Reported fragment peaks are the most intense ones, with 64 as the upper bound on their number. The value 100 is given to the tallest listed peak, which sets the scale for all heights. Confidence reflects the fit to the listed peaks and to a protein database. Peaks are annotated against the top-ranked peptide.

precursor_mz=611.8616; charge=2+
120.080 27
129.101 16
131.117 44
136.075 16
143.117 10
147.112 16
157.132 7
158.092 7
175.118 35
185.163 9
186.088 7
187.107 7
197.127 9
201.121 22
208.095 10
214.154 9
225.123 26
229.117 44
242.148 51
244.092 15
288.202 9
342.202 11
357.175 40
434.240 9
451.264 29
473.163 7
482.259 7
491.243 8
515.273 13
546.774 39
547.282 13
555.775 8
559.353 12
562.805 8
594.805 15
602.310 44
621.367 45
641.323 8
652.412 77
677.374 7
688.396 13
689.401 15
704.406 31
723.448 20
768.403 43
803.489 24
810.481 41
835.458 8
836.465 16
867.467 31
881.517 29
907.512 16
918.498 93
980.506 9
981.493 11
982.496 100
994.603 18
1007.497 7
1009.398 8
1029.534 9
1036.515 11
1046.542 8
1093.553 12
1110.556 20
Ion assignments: 175.12 is y1 +R | 652.41 is y6 | 723.45 is y7 +A | 810.48 is y8 +S | 881.52 is y9 +A | 994.60 is y10 +L | 229.12 is b2 +VE | 342.20 is b3 +L | 158.09 is y1-NH3 | 482.26 is b5-H2O | 201.12 is a2
Candidate: VELASAPAPIVR, almost certain, 99%
Modifications: none
Mass error: +0.4 ppm
Explained intensity: 22%
Bond coverage: 6 of 11
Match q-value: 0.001
Source protein: Polycomb protein sop-2 (sop-2, Q965H3)
Protein positions: 595-606
Organism: Caenorhabditis elegans
Precursor neutral mass: 1221.709 Da

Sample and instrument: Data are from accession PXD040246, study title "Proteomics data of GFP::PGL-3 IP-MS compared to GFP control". The sample was prepared from Caenorhabditis elegans. Immunoprecipitation-mass spectrometry was used to identify protein components of PGL granules in heat-stressed Caenorhabditis elegans embryos. GFP::PGL-3 was pulled down with GFP-Trap beads from extracts of embryos grown at 26 °C and compared with a GFP-only control pull-down. Experimental condition: material: embryos; treatment: heat stress (26 °C); extract: GFP-Trap immunoprecipitation. For digestion, trypsin was used. For these measurements the instrument was Orbitrap Exploris 480 and fragmentation was done by HCD.